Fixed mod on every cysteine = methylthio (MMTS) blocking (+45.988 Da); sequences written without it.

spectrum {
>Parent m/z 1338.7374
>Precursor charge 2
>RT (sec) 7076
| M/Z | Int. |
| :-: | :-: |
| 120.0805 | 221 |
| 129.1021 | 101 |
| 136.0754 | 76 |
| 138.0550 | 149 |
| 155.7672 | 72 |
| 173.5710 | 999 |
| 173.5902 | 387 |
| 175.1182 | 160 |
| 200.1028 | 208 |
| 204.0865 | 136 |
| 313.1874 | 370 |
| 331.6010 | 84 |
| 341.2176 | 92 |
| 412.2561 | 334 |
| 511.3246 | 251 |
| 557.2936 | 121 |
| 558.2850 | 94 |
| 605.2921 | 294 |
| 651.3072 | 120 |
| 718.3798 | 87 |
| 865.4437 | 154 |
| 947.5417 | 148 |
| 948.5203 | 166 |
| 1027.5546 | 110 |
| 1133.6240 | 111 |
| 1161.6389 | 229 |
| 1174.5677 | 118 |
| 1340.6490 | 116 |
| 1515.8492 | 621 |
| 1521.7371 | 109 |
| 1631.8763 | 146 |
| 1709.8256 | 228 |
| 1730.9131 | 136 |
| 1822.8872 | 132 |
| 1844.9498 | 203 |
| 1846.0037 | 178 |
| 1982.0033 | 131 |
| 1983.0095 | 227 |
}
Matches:
1. AQLVVIAHDVDPIELVVFLPALCR (confidence 99%)
Chemical formula: C123H202N30O32S2 | Calculated mass: 2675.4543 Da | Share of listed intensity explained: 49% | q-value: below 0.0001 | Protein: Large ribosomal subunit protein eL8 (Rpl7a, P12970) | Residues: 152-175 | Species: Mus musculus | Observed mass: 2675.460 Da
Peak labels:
| m/z | ion |
|---|---|
| 175.1182 | y1 |
| 605.2921 | y5 |
| 718.3798 | y6 |
| 865.4437 | y7 |
| 1515.8492 | y13 |
| 1844.9498 | y16 |
| 1982.0033 | y17 |
| 200.1028 | b2 |
| 313.1874 | b3 |
| 412.2561 | b4 |
| 511.3246 | b5 |
| 947.5417 | b9 |
| 1161.6389 | b11 |
| 341.2176 | int QLV |
| 120.0805 | F immonium |
| 1983.0095 | y17 isotope |

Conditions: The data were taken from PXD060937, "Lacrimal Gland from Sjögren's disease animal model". Organism(s): Mus musculus. The sample: material: lacrimal gland; strain: NOR/LtJ (NOD-derived); health: Sjögren's disease model (dry eye); time: 38 weeks of age; extract: urea lysate, S-Trap tryptic digest. Protein cleavage by trypsin. Precursors were fragmented using HCD; instrument: Orbitrap Fusion ETD.